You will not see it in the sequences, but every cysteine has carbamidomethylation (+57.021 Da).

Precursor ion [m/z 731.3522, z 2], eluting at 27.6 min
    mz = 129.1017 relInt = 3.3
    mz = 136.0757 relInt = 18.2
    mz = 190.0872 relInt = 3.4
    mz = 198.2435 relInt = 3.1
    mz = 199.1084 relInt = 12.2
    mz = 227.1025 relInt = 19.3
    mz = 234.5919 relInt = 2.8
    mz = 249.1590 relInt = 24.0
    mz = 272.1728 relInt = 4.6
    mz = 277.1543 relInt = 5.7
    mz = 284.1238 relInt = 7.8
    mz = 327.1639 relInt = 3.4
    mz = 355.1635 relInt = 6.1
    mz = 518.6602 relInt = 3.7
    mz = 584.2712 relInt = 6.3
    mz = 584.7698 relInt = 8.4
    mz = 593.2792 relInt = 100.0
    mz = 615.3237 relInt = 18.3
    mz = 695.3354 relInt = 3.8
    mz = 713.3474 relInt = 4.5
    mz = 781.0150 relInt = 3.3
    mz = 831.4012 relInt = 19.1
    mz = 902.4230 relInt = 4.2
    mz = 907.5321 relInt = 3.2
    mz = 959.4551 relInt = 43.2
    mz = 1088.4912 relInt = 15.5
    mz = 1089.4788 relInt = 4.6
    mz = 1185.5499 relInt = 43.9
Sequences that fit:
- YIPEGATDGSAQPR (secure, 99%)
PTMs: none
Error: +0.2 ppm
Matched intensity: 90%
Bond coverage: 7 of 13
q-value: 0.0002
Species: Aspergillus oryzae
Observed mass: 1460.690 Da
Stretches of unproven order: Y1-I2, T7-D8, G9-Q12, P13-R14
Ion assignments: 136.0757 = imm. Y; 199.1084 = internal-PE-28; 227.1025 = internal-PE; 249.1590 = a2; 272.1728 = y2; 277.1543 = b2; 284.1238 = internal-PEG; 355.1635 = internal-PEGA; 584.2712 = y12-18(2+); 584.7698 = y12-17(2+); 593.2792 = y12(2+); 615.3237 = y6; 831.4012 = y8; 902.4230 = y9; 959.4551 = y10; 1088.4912 = y11; 1185.5499 = y12

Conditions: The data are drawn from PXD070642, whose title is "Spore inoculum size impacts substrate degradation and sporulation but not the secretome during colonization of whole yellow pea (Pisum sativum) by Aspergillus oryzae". Species listed for the study: Lathyrus oleraceus and Aspergillus oryzae RIB40. The study asks how spore inoculum size affects solid-state fermentation of whole yellow pea by Aspergillus oryzae, grown for 7 days. Aqueous extracts of colonized peas from different inoculum sizes were compared by secretome proteomics, alongside enzyme assays, colonization, biomass loss and sporulation. Sample details: material: aqueous extract of colonized pea; time: 7 days; medium: whole yellow pea (solid-state fermentation). Digestion enzyme: trypsin. Note that the instrument was Orbitrap Exploris 480.